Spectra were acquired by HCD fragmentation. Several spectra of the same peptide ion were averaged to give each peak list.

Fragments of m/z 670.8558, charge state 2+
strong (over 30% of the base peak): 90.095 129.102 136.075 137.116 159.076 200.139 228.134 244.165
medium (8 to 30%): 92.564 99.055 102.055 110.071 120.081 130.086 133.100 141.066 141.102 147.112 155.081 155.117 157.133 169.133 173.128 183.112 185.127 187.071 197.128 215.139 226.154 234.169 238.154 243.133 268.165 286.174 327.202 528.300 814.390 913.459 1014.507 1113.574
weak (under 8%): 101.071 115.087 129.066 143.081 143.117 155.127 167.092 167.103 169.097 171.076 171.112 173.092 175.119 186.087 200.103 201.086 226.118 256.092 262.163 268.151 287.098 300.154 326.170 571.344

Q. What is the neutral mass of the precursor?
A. From (m/z − 1.00728) × 2 we get 1339.697 Da.

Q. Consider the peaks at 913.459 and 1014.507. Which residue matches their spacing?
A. A gap of 101.048 fits threonine (T), residue mass 101.048.

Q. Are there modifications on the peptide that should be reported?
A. Yes, as follows: a heavy SILAC label on R12.

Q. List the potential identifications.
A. NIVTVGNDIETR[Label:13C(6)15N(4)]
Certainty: 99%

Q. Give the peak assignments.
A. a(2)+ (200.139) | b(2)+ (228.134) | y(1)+ (185.127) | y(7)+ (814.390) | y(9)+ (1014.507) | y(4)+ (528.300) | y(2)+ (286.174) | Imm-E (102.055) | y(10)+ (1113.574) | y(2)-H2O+ (268.165) | y(8)+ (913.459) | b(3)+ (327.202) | internal GND (287.098)

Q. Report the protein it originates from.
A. Metalloprotease PmbA (pmbA, P0AFK0), residues 421 to 432.